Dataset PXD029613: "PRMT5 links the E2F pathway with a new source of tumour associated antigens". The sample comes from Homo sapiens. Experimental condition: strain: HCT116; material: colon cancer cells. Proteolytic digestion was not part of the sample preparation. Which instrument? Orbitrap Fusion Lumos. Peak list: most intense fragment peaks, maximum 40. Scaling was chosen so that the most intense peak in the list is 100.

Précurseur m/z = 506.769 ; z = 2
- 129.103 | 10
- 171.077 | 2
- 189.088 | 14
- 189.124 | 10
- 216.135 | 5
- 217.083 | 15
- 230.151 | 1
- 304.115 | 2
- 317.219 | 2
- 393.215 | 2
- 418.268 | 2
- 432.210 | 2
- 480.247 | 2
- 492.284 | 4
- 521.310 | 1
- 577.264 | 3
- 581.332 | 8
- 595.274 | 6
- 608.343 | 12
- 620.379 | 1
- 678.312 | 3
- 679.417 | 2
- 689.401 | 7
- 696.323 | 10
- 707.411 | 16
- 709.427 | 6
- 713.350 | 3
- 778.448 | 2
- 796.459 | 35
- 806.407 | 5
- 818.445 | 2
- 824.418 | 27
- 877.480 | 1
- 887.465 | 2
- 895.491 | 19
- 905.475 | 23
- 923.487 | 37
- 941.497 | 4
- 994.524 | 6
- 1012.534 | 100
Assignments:
a2: 189.088
y2: 189.124
internal-SK: 216.135
b2: 217.083
internal-TK: 230.151
b3: 304.115
y3: 317.219
internal-KYT: 393.215
y4: 418.268
b4: 432.210
internal-SKYT: 480.247
internal-YTKV: 492.284
internal-KYTK: 521.310
b5-18: 577.264
y5: 581.332
b5: 595.274
b6-18: 678.312
b6: 696.323
y6: 709.427
y7-18: 778.448
y7: 796.459
b7-18: 806.407
b7: 824.418
a8: 895.491
b8-18: 905.475
b8: 923.487
prec: 1012.534
Sequence: SESKYTKVA
Reliability: 99%
Modifications: none | Chemical formula: C44H73N11O16 | Explained intensity: 83% | From protein: Transmembrane protein 131 (TMEM131, Q92545) | Position in protein: 381-389 | Stretches of unproven order: S1-E2